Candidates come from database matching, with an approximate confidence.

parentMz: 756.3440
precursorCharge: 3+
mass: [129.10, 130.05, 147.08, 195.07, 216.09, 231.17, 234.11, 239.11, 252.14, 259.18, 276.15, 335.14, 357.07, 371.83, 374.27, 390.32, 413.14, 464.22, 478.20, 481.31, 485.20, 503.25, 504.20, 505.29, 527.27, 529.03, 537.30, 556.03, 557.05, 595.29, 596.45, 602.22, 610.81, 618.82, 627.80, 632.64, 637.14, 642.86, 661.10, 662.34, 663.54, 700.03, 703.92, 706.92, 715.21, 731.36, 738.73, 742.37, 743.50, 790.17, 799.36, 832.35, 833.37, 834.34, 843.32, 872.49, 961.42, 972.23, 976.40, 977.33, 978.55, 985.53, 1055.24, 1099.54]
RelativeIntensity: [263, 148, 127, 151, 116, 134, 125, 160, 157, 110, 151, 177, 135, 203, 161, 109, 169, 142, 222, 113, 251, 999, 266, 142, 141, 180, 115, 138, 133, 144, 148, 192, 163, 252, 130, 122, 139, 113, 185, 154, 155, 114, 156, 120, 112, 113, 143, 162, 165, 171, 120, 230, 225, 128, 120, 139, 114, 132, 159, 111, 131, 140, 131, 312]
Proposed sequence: HTIENM(+15.99)TETSM(+15.99)QTEVPATSK - 99%
Elemental formula: C91H151N25O38S2; Monoisotopic mass: 2266.0093 Da; Precursor mass error: +0.4 ppm; Bond coverage: 12 of 19
What each peak is: {"y1-H2O": 129.10, "y1": 147.08, "y2-H2O": 216.09, "y2": 234.11, "b2": 239.11, "y5++": 252.14, "y3": 335.14, "b6++": 371.83, "y5-H2O": 485.20, "y5": 503.25, "y5 isotope": 504.20, "b9++": 537.30, "b5": 595.29, "y6": 602.22, "y7": 731.36, "b6": 742.37, "y8": 832.35, "b7": 843.32}

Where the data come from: Organism(s): Mus musculus. Experimental condition: material: endothelial cells. Instrument: Orbitrap Fusion Lumos. Expect fragment mass errors of up to 0.5 m/z.